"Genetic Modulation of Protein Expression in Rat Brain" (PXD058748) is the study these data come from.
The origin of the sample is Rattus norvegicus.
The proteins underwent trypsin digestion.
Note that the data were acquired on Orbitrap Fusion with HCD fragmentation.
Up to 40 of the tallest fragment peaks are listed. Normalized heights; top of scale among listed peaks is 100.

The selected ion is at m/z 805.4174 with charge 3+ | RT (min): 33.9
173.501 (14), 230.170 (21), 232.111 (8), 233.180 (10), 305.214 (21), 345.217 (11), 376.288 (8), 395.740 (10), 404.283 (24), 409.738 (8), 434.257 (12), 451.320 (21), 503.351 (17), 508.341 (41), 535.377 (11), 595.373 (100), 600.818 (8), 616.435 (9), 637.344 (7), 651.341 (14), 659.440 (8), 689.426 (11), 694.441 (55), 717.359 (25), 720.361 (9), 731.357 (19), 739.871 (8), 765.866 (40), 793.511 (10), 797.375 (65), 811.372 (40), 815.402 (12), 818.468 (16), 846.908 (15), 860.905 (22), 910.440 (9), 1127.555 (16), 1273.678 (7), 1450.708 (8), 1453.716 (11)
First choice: [TMTpro]-LRDEPGGGGGTC[Carbamidomethyl]C[Carbamidomethyl]VVSGK[TMTpro] (confident, 99%)
Elemental formula: C87[13C]14H170N26[15N]4O33S2
Calculated mass: 2413.2339 Da
Precursor mass error: -1.5 ppm
Explained intensity: 52%
Species: Rattus norvegicus
Order taken from the database: L1-D3, P5-G10
Annotation: 305.214 cleaved tag, 345.217 b3^2+, 409.738 b4^2+, 451.320 y1, 508.341 y2, 595.373 y3, 600.818 b10^2+, 651.341 b11^2+, 689.426 b3, 694.441 y4, 731.357 b12^2+, 793.511 y5, 811.372 b13^2+, 818.468 b4, 860.905 b14^2+, 910.440 b15^2+